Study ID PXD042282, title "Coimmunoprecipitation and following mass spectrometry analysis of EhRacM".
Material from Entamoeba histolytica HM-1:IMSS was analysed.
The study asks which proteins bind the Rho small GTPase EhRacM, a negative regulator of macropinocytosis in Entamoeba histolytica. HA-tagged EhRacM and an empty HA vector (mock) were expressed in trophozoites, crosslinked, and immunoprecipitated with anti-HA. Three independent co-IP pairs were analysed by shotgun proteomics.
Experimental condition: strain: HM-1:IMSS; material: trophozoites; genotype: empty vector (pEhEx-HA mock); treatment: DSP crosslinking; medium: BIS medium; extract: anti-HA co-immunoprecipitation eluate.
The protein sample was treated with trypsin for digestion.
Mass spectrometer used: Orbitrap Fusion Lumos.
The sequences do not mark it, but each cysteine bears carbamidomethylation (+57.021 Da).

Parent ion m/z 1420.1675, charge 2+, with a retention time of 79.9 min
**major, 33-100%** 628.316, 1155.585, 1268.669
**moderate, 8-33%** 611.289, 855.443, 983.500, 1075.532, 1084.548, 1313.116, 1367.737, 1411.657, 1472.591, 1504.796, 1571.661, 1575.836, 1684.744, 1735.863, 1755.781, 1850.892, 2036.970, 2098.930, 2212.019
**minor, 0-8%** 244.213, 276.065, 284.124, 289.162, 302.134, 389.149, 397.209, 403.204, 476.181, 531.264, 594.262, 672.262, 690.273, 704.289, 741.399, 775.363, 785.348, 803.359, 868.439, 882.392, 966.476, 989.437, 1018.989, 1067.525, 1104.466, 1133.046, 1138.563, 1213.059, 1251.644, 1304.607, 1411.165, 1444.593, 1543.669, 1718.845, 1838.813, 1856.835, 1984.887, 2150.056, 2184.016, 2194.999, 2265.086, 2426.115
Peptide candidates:
* VDSICDLWDCAHVLATQNIPQNNR, 99%
PTMs: only the fixed ones | Calculated monoisotopic mass: 2838.3177 Da | Error: +1.0 ppm | Protein: Acetyl-CoA synthetase, putative (EHI_178960, C4LUV9) | Neutral mass: 2838.320 Da | Order taken from the database: V1-D2, N23-R24
Interpreted peaks: 276.065 -> internal-CD | 284.124 -> b(3)-H2O | 289.162 -> y(2) | 302.134 -> b(3) | 389.149 -> internal-ICD | 397.209 -> b(4)-H2O | 403.204 -> y(3) | 476.181 -> internal-DSIC | 531.264 -> y(4) | 611.289 -> y(5)-NH3 | 628.316 -> y(5) | 672.262 -> b(6)-H2O | 690.273 -> b(6) | 741.399 -> y(6) | 775.363 -> a(7) | 785.348 -> b(7)-H2O | 803.359 -> b(7) | 855.443 -> y(7) | 868.439 -> y(15)++ | 966.476 -> y(8)-NH3 | 983.500 -> y(8) | 989.437 -> b(8) | 1018.989 -> y(17)++ | 1067.525 -> y(9)-NH3 | 1075.532 -> y(18)++ | 1084.548 -> y(9) | 1104.466 -> b(9) | 1133.046 -> y(19)++ | 1138.563 -> y(10)-NH3 | 1155.585 -> y(10) | 1213.059 -> y(20)++ | 1251.644 -> y(11)-NH3 | 1268.669 -> y(11) | 1304.607 -> y(22)-NH3++ | 1313.116 -> y(22)++ | 1367.737 -> y(12) | 1411.165 -> prec-H2O++ | 1411.657 -> prec-NH3++ | 1444.593 -> a(12) | 1472.591 -> b(12) | 1504.796 -> y(13) | 1543.669 -> a(13) | 1571.661 -> b(13) | 1575.836 -> y(14) | 1684.744 -> b(14) | 1718.845 -> y(15)-NH3 | 1735.863 -> y(15) | 1755.781 -> b(15) | 1838.813 -> b(16)-H2O | 1850.892 -> y(16) | 1856.835 -> b(16) | 1984.887 -> b(17) | 2036.970 -> y(17) | 2098.930 -> b(18) | 2150.056 -> y(18) | 2184.016 -> a(19) | 2194.999 -> b(19)-NH3 | 2212.019 -> b(19) | 2265.086 -> y(19)